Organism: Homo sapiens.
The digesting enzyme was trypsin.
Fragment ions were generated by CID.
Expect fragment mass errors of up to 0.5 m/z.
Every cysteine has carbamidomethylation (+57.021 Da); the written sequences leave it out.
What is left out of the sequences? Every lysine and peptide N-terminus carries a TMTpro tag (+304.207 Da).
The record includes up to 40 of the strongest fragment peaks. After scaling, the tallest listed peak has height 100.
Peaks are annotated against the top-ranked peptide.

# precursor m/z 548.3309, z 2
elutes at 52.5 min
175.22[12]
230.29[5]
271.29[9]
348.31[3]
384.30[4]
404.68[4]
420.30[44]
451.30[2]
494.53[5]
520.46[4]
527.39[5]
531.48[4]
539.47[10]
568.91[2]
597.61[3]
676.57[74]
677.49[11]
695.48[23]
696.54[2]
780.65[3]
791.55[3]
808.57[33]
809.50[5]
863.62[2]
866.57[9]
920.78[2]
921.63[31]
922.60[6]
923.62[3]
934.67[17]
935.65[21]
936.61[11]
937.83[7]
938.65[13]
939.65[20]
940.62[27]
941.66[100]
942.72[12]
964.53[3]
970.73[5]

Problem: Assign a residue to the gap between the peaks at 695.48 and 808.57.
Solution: The two peaks differ by 113.09; this matches leucine or isoleucine (L/I), residue mass 113.08.

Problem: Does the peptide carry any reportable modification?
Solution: No, none.

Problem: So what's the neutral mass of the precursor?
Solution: M = (m/z − 1.00728) × 2 = 1094.647 Da.

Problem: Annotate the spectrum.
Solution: 175.22: y1, 271.29: y2-17, 384.30: y3-17, 420.30: b1, 520.46: a3, 531.48: y4-17, 539.47: prec-18(2+), 676.57: y6, 695.48: b4, 696.54: b4 isotope, 780.65: a5, 791.55: b5-17, 808.57: b5, 809.50: b5 isotope, 921.63: b6, 922.60: b6 isotope

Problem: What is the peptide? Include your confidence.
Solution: DGAFLIR (prob. 90%)

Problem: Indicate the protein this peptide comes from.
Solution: Phosphatidylinositol 3-kinase regulatory subunit gamma (PIK3R3, Q92569), residues 377 to 383 (other genes whose proteins hold it: 3).

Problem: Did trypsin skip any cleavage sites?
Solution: None present.

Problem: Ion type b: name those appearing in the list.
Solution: b1, b4, b5 and b6.

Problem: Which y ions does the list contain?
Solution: y1 and y6.